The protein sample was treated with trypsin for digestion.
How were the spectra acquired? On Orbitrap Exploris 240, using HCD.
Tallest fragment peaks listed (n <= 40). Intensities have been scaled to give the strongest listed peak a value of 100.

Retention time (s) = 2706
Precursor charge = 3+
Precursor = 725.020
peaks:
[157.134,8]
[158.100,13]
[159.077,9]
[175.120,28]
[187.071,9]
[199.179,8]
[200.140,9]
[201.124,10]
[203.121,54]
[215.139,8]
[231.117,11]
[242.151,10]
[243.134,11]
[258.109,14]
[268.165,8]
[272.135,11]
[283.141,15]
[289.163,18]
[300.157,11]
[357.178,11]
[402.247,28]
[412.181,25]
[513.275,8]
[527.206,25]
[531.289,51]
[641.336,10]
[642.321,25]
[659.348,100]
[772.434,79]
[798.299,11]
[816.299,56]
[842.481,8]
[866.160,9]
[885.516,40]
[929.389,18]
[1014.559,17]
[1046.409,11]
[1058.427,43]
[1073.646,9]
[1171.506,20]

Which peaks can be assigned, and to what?
175.120 -> y1; 203.121 -> a2; 215.139 -> int(LE-28); 231.117 -> b2; 242.151 -> int(LQ); 243.134 -> int(LE); 258.109 -> int(QE); 272.135 -> y2-17; 283.141 -> int(PGQ); 289.163 -> y2; 357.178 -> int(ELN); 402.247 -> y3; 412.181 -> int(PGQE); 513.275 -> y4-18; 527.206 -> int(PGQED); 531.289 -> y4; 641.336 -> y5-18; 642.321 -> y5-17; 659.348 -> y5; 772.434 -> y6; 885.516 -> y7; 1014.559 -> y8; 1046.409 -> b10

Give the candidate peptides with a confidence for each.
MVPGQEDSSDLELLQELNR
How sure: 0.99